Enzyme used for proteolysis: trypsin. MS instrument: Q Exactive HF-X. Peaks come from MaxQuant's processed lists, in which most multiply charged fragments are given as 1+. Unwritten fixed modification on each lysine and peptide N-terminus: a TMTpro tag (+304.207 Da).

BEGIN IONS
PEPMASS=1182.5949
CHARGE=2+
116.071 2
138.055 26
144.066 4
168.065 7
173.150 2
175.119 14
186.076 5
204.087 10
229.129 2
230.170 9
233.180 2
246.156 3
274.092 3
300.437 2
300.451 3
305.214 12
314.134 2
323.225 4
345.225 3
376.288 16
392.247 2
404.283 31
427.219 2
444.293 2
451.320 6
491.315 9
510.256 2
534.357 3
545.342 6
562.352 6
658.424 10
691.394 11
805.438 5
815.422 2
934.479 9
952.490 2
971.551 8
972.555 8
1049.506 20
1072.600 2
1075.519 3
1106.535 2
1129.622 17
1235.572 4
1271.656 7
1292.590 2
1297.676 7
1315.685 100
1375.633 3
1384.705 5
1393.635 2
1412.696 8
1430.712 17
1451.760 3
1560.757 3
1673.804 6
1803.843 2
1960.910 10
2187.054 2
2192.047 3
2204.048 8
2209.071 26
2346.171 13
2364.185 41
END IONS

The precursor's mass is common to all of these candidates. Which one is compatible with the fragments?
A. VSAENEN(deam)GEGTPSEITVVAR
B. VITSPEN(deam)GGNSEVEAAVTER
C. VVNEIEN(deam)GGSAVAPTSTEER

A, namely VSAENEN(deam)GEGTPSEITVVAR. Matching b and y ions: 24 for A, 3 for B and 3 for C.

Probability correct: 99%
Annotation: 175.119 (y(1)), 229.129 (y(2)-NH3), 246.156 (y(2)), 305.214 (whole tag), 314.134 (int. PSE), 345.225 (y(3)), 376.288 (a(1)), 404.283 (b(1)), 427.219 (int. PSEI), 444.293 (y(4)), 491.315 (b(2)), 534.357 (a(3)), 545.342 (y(5)), 562.352 (b(3)), 658.424 (y(6)), 691.394 (b(4)), 805.438 (b(5)), 934.479 (b(6)), 971.551 (y(9)), 972.555 (y(9) isotope), 1049.506 (b(7)), 1072.600 (y(10)), 1106.535 (b(8)), 1129.622 (y(11)), 1235.572 (b(9)), 1292.590 (b(10)), 1297.676 (y(13)-H2O), 1315.685 (y(13)), 1375.633 (b(11)-H2O), 1393.635 (b(11)), 1412.696 (y(14)-H2O), 1430.712 (y(14)), 1673.804 (y(16)), 1960.910 (y(19)), 2364.185 (parent)